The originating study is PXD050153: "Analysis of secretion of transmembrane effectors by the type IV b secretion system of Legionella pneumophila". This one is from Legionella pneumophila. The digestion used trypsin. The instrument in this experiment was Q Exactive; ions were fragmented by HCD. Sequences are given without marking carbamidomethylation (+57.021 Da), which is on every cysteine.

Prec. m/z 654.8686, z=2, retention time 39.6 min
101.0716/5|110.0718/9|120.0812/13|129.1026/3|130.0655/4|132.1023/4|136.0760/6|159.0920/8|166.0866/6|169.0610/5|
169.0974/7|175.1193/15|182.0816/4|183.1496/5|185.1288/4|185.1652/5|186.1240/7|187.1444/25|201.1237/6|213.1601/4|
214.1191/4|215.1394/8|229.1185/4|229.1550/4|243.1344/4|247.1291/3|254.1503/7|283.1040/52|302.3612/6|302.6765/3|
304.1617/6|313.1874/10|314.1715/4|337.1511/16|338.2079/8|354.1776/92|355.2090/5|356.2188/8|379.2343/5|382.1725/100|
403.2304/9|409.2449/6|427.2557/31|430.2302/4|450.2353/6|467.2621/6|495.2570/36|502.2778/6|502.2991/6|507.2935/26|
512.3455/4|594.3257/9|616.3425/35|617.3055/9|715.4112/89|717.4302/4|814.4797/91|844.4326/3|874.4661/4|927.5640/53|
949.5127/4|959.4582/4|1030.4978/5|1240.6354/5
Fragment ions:
m/z 175.12: y1
m/z 304.16: y2
m/z 403.23: y3
m/z 502.30: y4
m/z 616.34: y5
m/z 715.41: y6
m/z 814.48: y7
m/z 927.56: y8
m/z 169.06: b2
m/z 283.10: b3
m/z 382.17: b4
m/z 495.26: b5
m/z 594.33: b6
m/z 354.18: a4
m/z 467.26: a5
m/z 185.17: int(VL-CO)
m/z 186.12: int(NV-CO)
m/z 201.12: int(VE-CO)
m/z 213.16: int(VL)
m/z 214.12: int(NV)
m/z 229.12: int(VE)
m/z 313.19: int(VVN)
m/z 101.07: imm Q
Candidate peptides: {"(pyro)-QGNVLVVNVVER": "confident"}
Modified residues: cyclisation to pyroglutamate on the N-terminus | Monoisotopic mass: 1307.7197 Da | Error: +2.2 ppm | Bonds covered: 10 of 11 | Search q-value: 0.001 | Residues whose order the peaks leave open: Q1-G2